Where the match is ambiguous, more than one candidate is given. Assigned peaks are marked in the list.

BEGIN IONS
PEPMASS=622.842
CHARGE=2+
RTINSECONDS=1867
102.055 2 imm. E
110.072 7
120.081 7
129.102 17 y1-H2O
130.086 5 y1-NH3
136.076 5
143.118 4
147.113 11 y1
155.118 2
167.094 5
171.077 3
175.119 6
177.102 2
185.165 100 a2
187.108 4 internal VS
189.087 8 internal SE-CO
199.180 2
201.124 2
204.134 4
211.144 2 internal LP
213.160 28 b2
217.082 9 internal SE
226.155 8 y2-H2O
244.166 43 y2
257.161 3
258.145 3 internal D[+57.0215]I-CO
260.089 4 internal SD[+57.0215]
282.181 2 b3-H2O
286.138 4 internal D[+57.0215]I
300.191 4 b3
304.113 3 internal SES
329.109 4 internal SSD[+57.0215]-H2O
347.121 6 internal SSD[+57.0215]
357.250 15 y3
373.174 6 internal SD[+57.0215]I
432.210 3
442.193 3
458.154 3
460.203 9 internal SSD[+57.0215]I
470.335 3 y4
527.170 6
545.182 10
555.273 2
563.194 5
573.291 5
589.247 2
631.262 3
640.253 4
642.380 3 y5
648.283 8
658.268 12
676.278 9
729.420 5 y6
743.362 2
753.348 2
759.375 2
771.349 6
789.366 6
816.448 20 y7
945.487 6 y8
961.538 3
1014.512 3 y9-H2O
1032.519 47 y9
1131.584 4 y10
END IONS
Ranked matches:
#1 LVSESSD[+57.0215]ILPK - 0.90
Chemical formula: C54H93N13O20 | Bonds covered: 10 of 10 | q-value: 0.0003 | Observed mass: 1243.669 Da

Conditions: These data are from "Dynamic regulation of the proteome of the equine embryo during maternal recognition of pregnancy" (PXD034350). Sample: Equus caballus. Embryo samples concentrated on 10K Amicon filters, short SDS-PAGE, in-gel reduction, alkylation, LysC and trypsin digestion; nano-LC on a 50 cm C18 EasySpray column coupled to a Q Exactive HF-X, data-dependent acquisition, MaxQuant analysis. Experimental condition: material: embryo (conceptus). Proteins were subjected to digestion with trypsin. The technique used to fragment the peptides was HCD.